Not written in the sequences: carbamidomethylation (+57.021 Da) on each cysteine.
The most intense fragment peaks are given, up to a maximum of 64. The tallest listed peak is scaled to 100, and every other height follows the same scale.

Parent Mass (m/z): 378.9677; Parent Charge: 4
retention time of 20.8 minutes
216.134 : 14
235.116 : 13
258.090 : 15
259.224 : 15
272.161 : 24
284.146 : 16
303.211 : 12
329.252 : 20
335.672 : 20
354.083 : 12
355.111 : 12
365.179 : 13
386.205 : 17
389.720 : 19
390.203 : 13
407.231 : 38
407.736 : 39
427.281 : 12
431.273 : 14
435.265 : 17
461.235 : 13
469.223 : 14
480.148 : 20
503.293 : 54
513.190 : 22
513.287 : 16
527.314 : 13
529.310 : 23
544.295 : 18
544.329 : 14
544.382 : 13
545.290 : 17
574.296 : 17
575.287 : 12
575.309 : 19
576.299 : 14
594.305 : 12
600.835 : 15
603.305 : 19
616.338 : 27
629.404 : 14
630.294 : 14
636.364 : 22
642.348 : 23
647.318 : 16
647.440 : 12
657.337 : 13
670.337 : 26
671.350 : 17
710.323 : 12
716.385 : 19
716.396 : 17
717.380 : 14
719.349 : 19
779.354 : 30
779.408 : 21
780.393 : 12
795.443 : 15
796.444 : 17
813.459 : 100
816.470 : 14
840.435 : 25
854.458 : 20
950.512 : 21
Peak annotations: y2 +KR (303.211), y4 +AE (503.293), y6 +NV (716.396), y7 +P (813.459), y7++ (407.231), y8 +H (950.512), y9++ +H (544.295), y10++ +I (600.835), y11++ +A (636.364), y7-H2O (795.443), y7-NH3 (796.444), y7++ iso1 (407.736)
Plausible peptides: {"GAIAIHHPNVAEKR": "high"}
Mods: none | Precursor error: +6.3 ppm | Share of listed intensity explained: 30% | Cleavages seen: 8 of 13 | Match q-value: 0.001 | Source protein: Protease 1 (P15636) | Protein positions: 348-361 | Taxon: Achromobacter lyticus | Observed mass: 1511.842 Da | Cleavage: one end was not made by the enzyme

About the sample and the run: The sample is from Candidatus Lokiarchaeum ossiferum. Protease used: trypsin. Acquired on timsTOF HT.